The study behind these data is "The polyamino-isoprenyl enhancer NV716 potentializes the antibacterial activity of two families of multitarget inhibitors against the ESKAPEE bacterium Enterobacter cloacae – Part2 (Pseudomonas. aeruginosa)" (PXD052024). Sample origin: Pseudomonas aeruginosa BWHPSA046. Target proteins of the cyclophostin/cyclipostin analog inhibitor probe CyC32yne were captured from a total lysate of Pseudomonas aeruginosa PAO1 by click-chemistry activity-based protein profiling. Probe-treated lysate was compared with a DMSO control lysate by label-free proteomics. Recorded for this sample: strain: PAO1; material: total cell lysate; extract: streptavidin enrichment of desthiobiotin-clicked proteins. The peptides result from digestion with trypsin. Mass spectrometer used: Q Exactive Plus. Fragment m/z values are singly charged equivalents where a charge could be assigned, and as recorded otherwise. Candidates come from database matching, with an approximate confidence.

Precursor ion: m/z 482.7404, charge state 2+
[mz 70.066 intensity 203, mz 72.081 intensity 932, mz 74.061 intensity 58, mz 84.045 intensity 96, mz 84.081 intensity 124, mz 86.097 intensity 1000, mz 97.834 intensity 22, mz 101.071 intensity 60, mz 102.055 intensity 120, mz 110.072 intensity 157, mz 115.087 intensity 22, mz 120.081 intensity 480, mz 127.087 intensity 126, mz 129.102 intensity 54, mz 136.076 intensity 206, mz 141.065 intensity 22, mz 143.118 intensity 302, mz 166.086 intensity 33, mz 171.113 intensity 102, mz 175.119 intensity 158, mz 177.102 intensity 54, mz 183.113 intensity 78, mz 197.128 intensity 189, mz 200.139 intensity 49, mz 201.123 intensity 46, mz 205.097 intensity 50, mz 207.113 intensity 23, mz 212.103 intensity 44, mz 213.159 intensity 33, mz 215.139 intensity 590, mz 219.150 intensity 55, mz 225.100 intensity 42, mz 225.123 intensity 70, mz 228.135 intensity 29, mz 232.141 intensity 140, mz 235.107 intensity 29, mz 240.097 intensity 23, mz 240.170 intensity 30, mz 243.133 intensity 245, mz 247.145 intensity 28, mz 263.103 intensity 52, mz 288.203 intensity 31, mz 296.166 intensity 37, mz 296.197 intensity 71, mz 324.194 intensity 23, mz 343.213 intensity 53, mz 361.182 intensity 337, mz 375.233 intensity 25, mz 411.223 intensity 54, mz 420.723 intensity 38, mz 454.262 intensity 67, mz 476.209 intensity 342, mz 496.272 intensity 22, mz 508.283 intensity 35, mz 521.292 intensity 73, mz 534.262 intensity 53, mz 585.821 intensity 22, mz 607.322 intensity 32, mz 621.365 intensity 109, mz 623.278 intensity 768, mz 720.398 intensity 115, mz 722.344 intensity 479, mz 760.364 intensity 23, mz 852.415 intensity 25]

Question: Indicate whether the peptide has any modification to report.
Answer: No, none to report.

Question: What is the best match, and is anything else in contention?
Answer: ELVFDEGR
Conf.: 99%

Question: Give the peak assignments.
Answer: 175.119 = y1, 232.141 = y2, 361.182 = y3, 476.209 = y4, 623.278 = y5, 722.344 = y6, 243.133 = b2, 225.123 = b2-H2O, 324.194 = b3-H2O, 102.055 = a1, 215.139 = a2, 213.159 = internal LV, 219.150 = internal VF-CO, 235.107 = internal FD-CO, 247.145 = internal VF, 263.103 = internal FD, 72.081 = V immonium, 84.045 = E-H2O immonium, 86.097 = L/I immonium, 120.081 = F immonium